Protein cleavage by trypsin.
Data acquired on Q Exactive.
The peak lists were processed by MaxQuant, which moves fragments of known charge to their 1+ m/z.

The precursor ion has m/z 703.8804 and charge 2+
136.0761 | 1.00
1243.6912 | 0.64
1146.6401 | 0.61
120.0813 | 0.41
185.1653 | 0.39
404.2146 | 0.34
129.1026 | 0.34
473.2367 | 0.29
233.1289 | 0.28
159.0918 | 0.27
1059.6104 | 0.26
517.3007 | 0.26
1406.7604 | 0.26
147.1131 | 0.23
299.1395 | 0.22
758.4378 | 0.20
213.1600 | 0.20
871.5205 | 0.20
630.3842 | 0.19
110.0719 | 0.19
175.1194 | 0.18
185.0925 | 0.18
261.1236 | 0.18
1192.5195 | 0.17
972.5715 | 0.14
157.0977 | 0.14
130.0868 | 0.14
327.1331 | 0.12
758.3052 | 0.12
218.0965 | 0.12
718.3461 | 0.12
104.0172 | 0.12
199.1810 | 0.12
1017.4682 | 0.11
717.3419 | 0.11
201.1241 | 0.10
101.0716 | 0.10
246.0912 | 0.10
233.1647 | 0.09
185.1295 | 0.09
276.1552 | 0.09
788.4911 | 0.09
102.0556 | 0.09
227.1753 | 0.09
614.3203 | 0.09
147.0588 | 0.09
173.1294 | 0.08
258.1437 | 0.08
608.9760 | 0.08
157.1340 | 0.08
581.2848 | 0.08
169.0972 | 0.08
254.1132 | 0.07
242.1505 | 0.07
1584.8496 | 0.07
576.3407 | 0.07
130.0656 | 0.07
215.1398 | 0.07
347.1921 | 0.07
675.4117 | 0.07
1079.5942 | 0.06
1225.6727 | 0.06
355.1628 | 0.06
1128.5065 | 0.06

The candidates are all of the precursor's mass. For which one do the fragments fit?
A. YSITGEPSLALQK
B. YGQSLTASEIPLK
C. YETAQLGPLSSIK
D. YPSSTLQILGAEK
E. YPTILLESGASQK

D = YPSSTLQILGAEK. Matches (b and y ions) = 2 for A, 2 for B, 2 for C, 13 for D and 4 for E.

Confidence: 99%
Assignments:
imm. Q	101.0716
imm. E	102.0556
y1-H2O+	129.1026
y1-NH3+	130.0868
imm. Y	136.0761
y1+	147.1131
int(PS-CO)	157.0977
int(PS)	185.0925
int(IL-CO)	199.1810
int(TL)	215.1398
int(IL)	227.1753
a2+	233.1289
int(LQ)	242.1505
y2-H2O+	258.1437
b2+	261.1236
y2+	276.1552
y3+	347.1921
y4+	404.2146
y5+	517.3007
y6+	630.3842
y7+	758.4378
y8+	871.5205
y9+	972.5715
y10+	1059.6104
y11+	1146.6401
y12-H2O+	1225.6727
y12+	1243.6912
parent+	1406.7604